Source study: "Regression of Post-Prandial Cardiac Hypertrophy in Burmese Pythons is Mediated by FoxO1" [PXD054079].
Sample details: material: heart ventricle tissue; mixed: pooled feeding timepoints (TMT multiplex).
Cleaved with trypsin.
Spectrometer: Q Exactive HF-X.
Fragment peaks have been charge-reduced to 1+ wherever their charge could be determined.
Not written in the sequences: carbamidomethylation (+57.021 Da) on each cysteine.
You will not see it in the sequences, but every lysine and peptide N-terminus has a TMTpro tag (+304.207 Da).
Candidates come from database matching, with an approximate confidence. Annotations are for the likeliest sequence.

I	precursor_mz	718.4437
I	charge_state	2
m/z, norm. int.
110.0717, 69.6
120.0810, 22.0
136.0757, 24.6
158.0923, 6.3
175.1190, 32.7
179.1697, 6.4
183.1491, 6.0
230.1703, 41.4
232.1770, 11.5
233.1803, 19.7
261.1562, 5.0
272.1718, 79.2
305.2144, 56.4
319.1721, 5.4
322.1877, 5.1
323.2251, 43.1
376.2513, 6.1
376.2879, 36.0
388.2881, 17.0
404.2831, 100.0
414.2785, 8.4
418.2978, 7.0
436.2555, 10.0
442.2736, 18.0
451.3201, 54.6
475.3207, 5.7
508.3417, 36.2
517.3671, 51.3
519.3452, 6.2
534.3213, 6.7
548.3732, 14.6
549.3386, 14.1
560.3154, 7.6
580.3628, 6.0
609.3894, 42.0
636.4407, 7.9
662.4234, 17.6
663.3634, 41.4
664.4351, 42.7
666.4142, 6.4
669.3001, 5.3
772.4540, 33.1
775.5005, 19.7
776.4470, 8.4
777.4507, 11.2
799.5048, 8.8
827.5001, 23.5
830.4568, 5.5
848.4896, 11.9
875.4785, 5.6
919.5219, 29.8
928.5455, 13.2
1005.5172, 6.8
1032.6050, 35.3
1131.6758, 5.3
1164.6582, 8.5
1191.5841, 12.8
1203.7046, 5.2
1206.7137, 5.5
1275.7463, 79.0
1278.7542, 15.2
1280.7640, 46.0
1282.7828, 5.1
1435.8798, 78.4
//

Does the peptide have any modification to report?
No.

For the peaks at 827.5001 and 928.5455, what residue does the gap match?
The distance between the peaks is 101.0454, which fits the residue mass of threonine (T), 101.0477.

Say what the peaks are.
F immonium	120.0810
Y immonium	136.0757
whole tag	305.2144
a1	376.2879
b1	404.2831
y1	451.3201
y2	508.3417
b2	517.3671
y3	609.3894
a3	636.4407
b3	664.4351
y4	772.4540
a4	799.5048
b4	827.5001
y5	919.5219
b5	928.5455
y6	1032.6050
precursor	1435.8798

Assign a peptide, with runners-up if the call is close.
  VLFYTGK [99%]

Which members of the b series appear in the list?
b1, b2, b3, b4 and b5.